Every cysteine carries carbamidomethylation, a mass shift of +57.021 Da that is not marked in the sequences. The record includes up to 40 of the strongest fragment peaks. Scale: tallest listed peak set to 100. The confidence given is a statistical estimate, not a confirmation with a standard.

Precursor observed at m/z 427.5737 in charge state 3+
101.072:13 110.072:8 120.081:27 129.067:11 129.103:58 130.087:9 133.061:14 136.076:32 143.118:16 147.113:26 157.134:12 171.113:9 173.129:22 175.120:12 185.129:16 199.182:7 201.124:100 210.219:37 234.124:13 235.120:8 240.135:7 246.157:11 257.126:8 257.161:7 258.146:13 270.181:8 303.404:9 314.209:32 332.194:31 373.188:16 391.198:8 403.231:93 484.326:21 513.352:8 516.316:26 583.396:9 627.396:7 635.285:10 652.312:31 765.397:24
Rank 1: NFKFDIIAGQK 99%
PTMs: none
Elemental formula: C60H93N15O16
Order not fixed by the main ion series: N1-D5, G9-Q10
Fragment ions: {"147.113": "y1", "332.194": "y3", "403.231": "y4", "516.316": "y5", "652.312": "b5", "765.397": "b6", "129.103": "y1-H2O", "130.087": "y1-NH3", "257.161": "y2-H2O", "258.146": "y2-NH3", "373.188": "b3-NH3", "635.285": "b5-NH3", "234.124": "a2", "257.126": "int. AGQ", "391.198": "int. KFD", "101.072": "immonium Q", "120.081": "immonium F"}

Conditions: The sample comes from Drosophila melanogaster. The protein sample was treated with trypsin for digestion. Peptide fragmentation: HCD.